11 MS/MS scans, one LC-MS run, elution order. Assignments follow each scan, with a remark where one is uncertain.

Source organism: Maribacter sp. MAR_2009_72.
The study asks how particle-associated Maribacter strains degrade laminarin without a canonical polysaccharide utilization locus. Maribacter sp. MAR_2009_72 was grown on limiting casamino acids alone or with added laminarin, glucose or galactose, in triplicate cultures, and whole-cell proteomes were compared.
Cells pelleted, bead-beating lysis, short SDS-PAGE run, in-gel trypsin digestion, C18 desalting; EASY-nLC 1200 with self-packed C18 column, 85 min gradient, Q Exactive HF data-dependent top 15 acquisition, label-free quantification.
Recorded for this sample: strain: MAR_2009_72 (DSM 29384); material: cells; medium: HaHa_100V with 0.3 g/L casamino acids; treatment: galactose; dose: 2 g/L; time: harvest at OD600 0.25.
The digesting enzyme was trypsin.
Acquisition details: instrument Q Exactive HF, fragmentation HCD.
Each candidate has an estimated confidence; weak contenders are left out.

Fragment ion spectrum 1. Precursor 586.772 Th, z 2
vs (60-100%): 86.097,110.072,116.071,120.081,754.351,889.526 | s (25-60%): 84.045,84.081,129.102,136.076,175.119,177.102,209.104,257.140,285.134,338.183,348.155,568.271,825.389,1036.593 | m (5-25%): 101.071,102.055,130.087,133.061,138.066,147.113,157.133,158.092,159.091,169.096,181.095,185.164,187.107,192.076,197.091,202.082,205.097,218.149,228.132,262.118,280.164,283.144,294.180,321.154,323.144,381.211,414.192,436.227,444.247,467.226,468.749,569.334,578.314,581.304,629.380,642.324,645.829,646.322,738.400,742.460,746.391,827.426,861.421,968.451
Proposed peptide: GFE(+14.02)AWTEYR [0.90]
Matched peaks:
immonium E-H2O	84.05
immonium E	102.06
immonium F	120.08
immonium Y	136.08
y1-NH3	158.09
immonium W	159.09
y1	175.12
a2	177.10
b2	205.10
y2-NH3	321.15
y2	338.18
b3	348.16
y3	467.23
y4	568.27
y5	754.35
y6	825.39
y7	968.45

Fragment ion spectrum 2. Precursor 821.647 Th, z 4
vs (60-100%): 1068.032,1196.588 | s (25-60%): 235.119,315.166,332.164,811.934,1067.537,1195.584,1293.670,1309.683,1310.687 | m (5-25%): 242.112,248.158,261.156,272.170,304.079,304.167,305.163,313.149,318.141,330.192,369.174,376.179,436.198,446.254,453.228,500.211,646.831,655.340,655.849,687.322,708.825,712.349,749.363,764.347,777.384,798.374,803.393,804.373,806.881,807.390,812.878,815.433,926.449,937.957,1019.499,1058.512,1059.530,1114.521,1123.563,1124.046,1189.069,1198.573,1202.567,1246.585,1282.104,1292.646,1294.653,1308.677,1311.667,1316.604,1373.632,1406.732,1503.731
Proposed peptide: SQVFSTAADNQPSVEIHVLQGERPMAN(+0.98)DNK [0.55]; else SQVFSTAADNQPSVEIHVLQ(+0.98)GERPMANDNK [0.25]; else something unlisted [0.20]
The fragments leave the site open.
Protein match: Chaperone protein DnaK (dnaK, A0A1H4QIP0)
Matched peaks for the first candidate:
y2	261.16
internal-QPS	313.15
b3	315.17
y3	376.18
y12++	687.32
y19+++	712.35
y16++	926.45
y18++	1019.50
y19-NH3++	1059.53
b20-H2O++	1067.54
y19++	1068.03
y20-NH3++	1123.56
y21++	1189.07
b12	1246.59
y23++	1282.10
y12	1373.63

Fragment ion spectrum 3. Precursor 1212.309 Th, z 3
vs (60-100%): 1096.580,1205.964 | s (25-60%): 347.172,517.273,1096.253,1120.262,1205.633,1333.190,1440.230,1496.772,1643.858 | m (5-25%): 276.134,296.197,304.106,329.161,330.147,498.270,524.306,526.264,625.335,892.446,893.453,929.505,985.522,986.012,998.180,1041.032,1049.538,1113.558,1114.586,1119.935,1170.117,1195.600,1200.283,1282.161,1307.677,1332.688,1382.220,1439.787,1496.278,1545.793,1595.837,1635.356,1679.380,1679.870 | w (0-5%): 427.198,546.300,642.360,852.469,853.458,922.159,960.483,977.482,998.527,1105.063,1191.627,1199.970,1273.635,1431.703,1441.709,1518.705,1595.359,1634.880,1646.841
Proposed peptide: QFAPVVLDVTHSLQQPNQSSGVTGGRPALIGTMAR with an M+2 precursor [0.90]
Matched peaks:
b2	276.13
internal-PVV	296.20
b3-H2O	329.16
b3-NH3	330.15
b3	347.17
b4-NH3	427.20
internal-PVVLD	524.31
b5-NH3	526.26
b6-NH3	625.34
b6	642.36
b8-H2O	852.47
b8-NH3	853.46
y9	929.51
y20++	985.52
y21-NH3++	1041.03
y21++	1049.54
y32+++	1096.25
y32+++ isotope	1096.58
y22-NH3++	1105.06
y22++	1113.56
y33+++	1119.94
y33+++ isotope	1120.26
y23++	1170.12
prec-H2O+++	1205.63
prec-NH3+++	1205.96
y25-NH3++	1273.64
y25++	1282.16
y26++	1332.69
y26++ isotope	1333.19
y27++	1382.22
y15-NH3	1439.79
y29++	1496.28
y29++ isotope	1496.77
y30++	1545.79
y31++	1595.36
y32-H2O++	1634.88
y32-NH3++	1635.36
y32++	1643.86
b15-NH3	1646.84
y33++	1679.38
y33++ isotope	1679.87

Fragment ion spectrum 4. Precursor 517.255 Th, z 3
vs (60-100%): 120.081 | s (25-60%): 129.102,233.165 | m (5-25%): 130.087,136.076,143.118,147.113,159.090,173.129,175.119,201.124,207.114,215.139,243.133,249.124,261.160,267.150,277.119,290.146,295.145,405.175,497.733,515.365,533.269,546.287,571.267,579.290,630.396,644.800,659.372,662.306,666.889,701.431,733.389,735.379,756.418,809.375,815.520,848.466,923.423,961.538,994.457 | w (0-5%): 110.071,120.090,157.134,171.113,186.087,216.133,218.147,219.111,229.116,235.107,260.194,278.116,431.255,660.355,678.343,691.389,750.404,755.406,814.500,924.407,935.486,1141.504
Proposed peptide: LFFFANFEKDDR with an M+1 precursor [0.99]
Matched peaks:
immonium F	120.08
y1	175.12
internal-AN	186.09
internal-FA	219.11
a2	233.17
internal-FE-CO	249.12
b2	261.16
internal-FF-CO	267.15
internal-FE	277.12
y2	290.15
internal-FF	295.15
y3	405.18
y8++	497.73
y4	533.27
y9++	571.27
y10++	644.80
y5	662.31
y6	809.38
y7	923.42
y8	994.46

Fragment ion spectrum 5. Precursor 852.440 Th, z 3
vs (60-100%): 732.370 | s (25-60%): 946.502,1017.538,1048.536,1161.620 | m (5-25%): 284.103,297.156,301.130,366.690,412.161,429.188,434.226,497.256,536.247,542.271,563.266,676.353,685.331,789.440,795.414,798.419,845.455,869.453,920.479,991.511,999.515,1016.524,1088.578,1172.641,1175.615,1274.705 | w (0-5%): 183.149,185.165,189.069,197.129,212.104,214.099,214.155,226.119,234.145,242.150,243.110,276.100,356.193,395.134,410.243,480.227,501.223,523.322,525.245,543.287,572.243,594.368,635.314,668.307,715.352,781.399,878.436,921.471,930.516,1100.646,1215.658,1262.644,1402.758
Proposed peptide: GMSPAQLLAFSTSSSAATLPVTMER with an M+2 precursor [0.90]
Matched peaks:
b2	189.07
internal-PV	197.13
internal-QL-CO	214.16
internal-QL	242.15
b3	276.10
internal-PAQ	297.16
y6++	366.69
internal-PAQL	410.24
internal-PAQLL	523.32
y4	536.25
b6	572.24
y5	635.31
b7-NH3	668.31
b7	685.33
y6-NH3	715.35
y6	732.37
b8-NH3	781.40
b8	798.42
y7	845.46
b9	869.45
y17++	878.44
y8	946.50
y19++	991.51
b10	1016.52
y9	1017.54
y10	1088.58
y11	1175.62
y12	1262.64

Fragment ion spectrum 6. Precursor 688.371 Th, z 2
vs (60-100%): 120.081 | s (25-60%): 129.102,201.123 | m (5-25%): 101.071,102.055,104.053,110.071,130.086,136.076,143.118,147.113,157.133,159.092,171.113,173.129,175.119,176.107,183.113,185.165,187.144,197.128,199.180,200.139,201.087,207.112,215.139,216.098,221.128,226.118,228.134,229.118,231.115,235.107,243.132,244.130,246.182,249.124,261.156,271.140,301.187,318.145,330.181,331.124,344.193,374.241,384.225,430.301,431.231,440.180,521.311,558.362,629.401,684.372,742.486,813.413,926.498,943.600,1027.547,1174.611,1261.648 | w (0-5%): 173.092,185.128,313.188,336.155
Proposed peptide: LSFTLEYFLNK with an M+1 precursor [0.99]
Protein match: TonB-linked outer membrane protein, SusC/RagA family (SAMN05192540_1382, A0A1H4LQY5)
Matched peaks:
immonium E	102.06
immonium F	120.08
y1-H2O	129.10
y1-NH3	130.09
immonium Y	136.08
y1	147.11
a2	173.13
b2-H2O	183.11
internal-TL-CO	187.14
internal-TL-H2O	197.13
internal-LN-CO	200.14
b2	201.12
internal-SF-CO	207.11
internal-TL	215.14
internal-FT-CO	221.13
internal-LN	228.13
internal-FT-H2O	231.12
internal-SF	235.11
internal-LE	243.13
y2-NH3	244.13
internal-FT	249.12
y2	261.16
internal-SFT-H2O	318.15
b3-H2O	330.18
internal-SFT	336.16
y3	374.24
b4-H2O	431.23
internal-EYF	440.18
y4	521.31
y5	684.37
y6	813.41
y7	926.50
y8	1027.55
y9	1174.61
y10	1261.65

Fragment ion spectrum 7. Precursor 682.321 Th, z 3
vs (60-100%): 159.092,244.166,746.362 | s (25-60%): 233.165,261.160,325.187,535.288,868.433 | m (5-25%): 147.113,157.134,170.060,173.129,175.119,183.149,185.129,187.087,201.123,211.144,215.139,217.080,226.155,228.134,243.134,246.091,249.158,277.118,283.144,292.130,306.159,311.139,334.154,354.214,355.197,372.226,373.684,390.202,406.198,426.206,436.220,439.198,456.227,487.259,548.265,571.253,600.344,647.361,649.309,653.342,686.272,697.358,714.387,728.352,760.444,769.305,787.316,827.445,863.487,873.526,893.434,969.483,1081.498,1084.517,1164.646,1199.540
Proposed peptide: IFEPLNMDDTWFYQPK with an M+1 precursor [0.98]
Matched peaks:
y1	147.11
immonium W	159.09
internal-PL-CO	183.15
internal-PL	211.14
internal-DT	217.08
y2-H2O	226.16
internal-LN	228.13
a2	233.17
y2	244.17
internal-NM	246.09
b2	261.16
internal-FE	277.12
internal-FY-CO	283.14
internal-YQ	292.13
internal-WF-CO	306.16
internal-FY	311.14
internal-PLN	325.19
internal-WF	334.15
y3-H2O	354.21
y3-NH3	355.20
y3	372.23
b3	390.20
y6-NH3++	426.21
internal-FYQ	439.20
internal-PLNM	456.23
b4	487.26
y4	535.29
internal-PLNMD	571.25
b5	600.34
b6-NH3	697.36
b6	714.39
y6	868.43
y7	969.48
y8	1084.52
y9	1199.54

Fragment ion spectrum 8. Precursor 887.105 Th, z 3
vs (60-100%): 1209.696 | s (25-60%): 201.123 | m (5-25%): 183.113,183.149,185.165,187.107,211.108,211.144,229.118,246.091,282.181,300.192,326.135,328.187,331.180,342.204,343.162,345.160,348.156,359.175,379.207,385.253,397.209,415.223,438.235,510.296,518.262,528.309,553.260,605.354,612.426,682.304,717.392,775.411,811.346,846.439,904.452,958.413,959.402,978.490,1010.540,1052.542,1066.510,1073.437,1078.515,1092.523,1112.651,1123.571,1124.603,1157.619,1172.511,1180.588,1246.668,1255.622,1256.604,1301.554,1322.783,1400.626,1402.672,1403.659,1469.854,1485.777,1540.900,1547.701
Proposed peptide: ISVLDILDN(+0.98)KFVEVDFEEDYQK [0.90]
Matched peaks:
b2-H2O	183.11
b2	201.12
y3-NH3++	211.11
b3-H2O	282.18
b3	300.19
internal-VLD	328.19
internal-LDI	342.20
y3	438.24
b5-H2O	510.30
b5	528.31
y4	553.26
y5	682.30
y6	811.35
y7	958.41
y17++	1066.51
y8	1073.44
y9	1172.51
y10	1301.55
y11	1400.63
y12	1547.70

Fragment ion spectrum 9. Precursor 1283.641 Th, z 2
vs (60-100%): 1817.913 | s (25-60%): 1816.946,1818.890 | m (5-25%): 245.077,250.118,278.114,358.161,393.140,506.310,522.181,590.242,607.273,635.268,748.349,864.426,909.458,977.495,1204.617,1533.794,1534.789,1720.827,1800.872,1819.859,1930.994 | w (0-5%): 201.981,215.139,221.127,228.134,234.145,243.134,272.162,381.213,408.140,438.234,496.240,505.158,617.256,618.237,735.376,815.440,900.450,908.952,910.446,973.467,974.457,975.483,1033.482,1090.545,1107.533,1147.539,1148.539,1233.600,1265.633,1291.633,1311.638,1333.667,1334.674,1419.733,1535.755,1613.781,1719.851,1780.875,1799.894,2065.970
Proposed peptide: NYDELIPGESIEN(+0.98)LIENDFLAR with an M+1 precursor [0.60]; else NYDELIPGESIENLIENDFLAR with an M+2 precursor [0.30]
A deamidated peptide is hard to tell from a heavier isotope of the unmodified one.
Protein match: DEAD/DEAH box helicase (CJ263_19415, A0A223VBS4)
Matched peaks for the first candidate:
internal-EL-CO	215.14
internal-EL	243.13
internal-DE	245.08
a2	250.12
b2	278.11
internal-DEL	358.16
b3	393.14
internal-YDE	408.14
b4-NH3	505.16
y4	506.31
b4	522.18
a5	607.27
b5-H2O	617.26
b5-NH3	618.24
b5	635.27
y6	735.38
b6	748.35
y7	864.43
y16-H2O++	900.45
y16++	909.46
y8	977.50
y11	1334.67
y13	1534.79
y15	1720.83
y16-H2O	1799.89
y16-NH3	1800.87
y16	1817.91
y17	1930.99

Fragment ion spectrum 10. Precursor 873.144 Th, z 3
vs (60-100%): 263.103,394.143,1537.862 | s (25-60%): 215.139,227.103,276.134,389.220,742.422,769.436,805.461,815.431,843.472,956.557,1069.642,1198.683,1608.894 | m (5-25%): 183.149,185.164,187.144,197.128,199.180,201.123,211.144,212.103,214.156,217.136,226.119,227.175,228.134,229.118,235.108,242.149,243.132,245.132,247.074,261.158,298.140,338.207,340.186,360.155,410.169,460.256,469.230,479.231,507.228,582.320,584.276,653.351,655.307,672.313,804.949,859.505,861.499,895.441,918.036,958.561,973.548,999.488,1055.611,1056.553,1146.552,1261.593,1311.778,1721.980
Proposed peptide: FDMIFQIIAPEIEIITPIRDNK with an M+1 precursor [0.99]
Matched peaks:
internal-PI-CO	183.15
internal-IT-CO	187.14
internal-IT-H2O	197.13
internal-II-CO	199.18
internal-PI	211.14
internal-QI-CO	214.16
internal-IT	215.14
internal-MI-CO	217.14
internal-PE	227.10
internal-II	227.18
a2	235.11
internal-QI	242.15
internal-EI	243.13
internal-MI	245.13
internal-DM	247.07
y2	261.16
b2	263.10
internal-FQ	276.13
internal-APE	298.14
internal-PEI	340.19
internal-IFQ	389.22
b3	394.14
internal-PEIE	469.23
a4	479.23
b4	507.23
internal-PEIEI	582.32
y6	742.42
y13++	769.44
y14++	804.95
y7	843.47
y15++	861.50
b7	895.44
y16++	918.04
y8	956.56
y17-NH3++	973.55
y18++	1055.61
y9	1069.64
y10	1198.68
y11	1311.78
y13	1537.86
y14	1608.89
y15	1721.98

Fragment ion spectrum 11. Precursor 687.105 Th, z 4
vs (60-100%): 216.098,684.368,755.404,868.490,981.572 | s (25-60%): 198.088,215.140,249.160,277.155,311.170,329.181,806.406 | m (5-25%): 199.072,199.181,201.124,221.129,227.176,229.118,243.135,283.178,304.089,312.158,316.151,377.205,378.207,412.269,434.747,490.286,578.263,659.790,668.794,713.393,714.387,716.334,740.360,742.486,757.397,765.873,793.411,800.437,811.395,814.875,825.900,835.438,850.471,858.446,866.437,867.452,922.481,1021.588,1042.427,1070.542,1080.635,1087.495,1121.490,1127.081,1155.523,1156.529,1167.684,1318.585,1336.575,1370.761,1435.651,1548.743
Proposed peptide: NTLYLMDRPESEQSVILAGHLTEK with an M+1 precursor [0.99]
Protein match: Predicted Zn-dependent peptidase (SAMN05192540_2771, A0A1H4R627)
Matched peaks:
b2-H2O	198.09
b2-NH3	199.07
internal-IL-CO	199.18
internal-TL	215.14
b2	216.10
internal-IL	227.18
internal-LY-CO	249.16
internal-LY	277.16
b3-H2O	311.17
b3-NH3	312.16
b3	329.18
y3	377.21
y7++	378.21
y8++	434.75
y4	490.29
y6	684.37
b12-H2O++	716.33
y7	755.40
y8-H2O	850.47
y8	868.49
y9	981.57
y19++	1070.54
y10	1080.64
y20++	1127.08
y11	1167.68